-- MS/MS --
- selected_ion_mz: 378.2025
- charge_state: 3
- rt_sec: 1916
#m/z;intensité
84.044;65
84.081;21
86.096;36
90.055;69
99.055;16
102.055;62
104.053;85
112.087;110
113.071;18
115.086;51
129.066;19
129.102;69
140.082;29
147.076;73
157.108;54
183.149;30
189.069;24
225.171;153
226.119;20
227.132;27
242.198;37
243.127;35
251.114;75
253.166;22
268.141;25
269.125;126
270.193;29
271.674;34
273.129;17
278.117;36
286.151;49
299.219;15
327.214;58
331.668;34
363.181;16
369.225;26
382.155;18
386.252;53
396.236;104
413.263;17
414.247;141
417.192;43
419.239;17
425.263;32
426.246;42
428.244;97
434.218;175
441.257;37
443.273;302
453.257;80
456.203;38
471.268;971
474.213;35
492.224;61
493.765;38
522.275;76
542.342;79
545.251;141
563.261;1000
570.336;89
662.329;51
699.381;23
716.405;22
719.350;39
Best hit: RIGSGVERMGA [99%]
Theoretical neutral mass: 1131.5819 Da
Mass error: +3.3 ppm
Cleavages seen: 9 of 10
Source protein: Heterogeneous nuclear ribonucleoprotein M (HNRNPM, P52272)
Residues whose order the peaks leave open: R1-I2
Fragment matches:
- 84.044: imm(E-H2O)
- 86.096: imm(L/I)
- 90.055: y1
- 102.055: imm(E)
- 104.053: imm(M)
- 112.087: imm(R-NH3)
- 129.066: y2-H2O
- 147.076: y2
- 189.069: int MG
- 227.132: b5-H2O^2
- 242.198: a2
- 253.166: b2-NH3
- 268.141: int ER-H2O
- 270.193: b2
- 273.129: y5-H2O^2
- 278.117: y3
- 286.151: int ER
- 299.219: a3
- 327.214: b3
- 331.668: y6^2
- 386.252: a4
- 396.236: b4-H2O
- 414.247: b4
- 417.192: y4-NH3
- 419.239: b8-H2O^2
- 428.244: b8^2
- 434.218: y4
- 443.273: a5
- 453.257: b5-H2O
- 471.268: b5
- 474.213: int ERMG
- 493.765: b9^2
- 522.275: b10^2
- 542.342: a6
- 545.251: y5-H2O
- 563.261: y5
- 570.336: b6
- 662.329: y6
- 699.381: b7
- 719.350: y7

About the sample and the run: Source organism: Homo sapiens. Experimental condition: run type: fraction series; strain: SK-N-MC expressing HLA-A*02:01; material: cells; health: Ewing sarcoma; treatment: interferon gamma; dose: 100 IU/mL; time: 24 h; extract: HLA class I peptides (bb7.2 immunoprecipitation); fraction: 2. Which protease was used? None; the peptides were measured undigested. Precursors were fragmented using HCD; instrument: Orbitrap Fusion.